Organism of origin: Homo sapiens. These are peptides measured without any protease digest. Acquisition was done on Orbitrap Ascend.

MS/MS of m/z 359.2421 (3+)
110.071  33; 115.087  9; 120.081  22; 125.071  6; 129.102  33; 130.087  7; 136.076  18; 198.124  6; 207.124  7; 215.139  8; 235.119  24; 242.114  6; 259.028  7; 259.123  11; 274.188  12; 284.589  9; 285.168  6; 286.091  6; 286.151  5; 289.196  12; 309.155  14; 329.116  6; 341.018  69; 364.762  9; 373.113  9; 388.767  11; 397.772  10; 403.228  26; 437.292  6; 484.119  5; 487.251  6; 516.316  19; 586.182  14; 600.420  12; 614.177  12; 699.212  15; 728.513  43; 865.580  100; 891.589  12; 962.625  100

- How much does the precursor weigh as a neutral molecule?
  With 1.00728 as the proton mass, (m/z − 1.00728) × 3 = 1074.704 Da.

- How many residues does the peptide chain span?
  9 residues.

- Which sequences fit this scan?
  LPHKLRIKA
How sure: 0.99

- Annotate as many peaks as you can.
  600.420 y5, 728.513 y6, 364.762 y6(2+), 865.580 y7, 289.196 y7(3+), 962.625 y8, 110.071 immonium H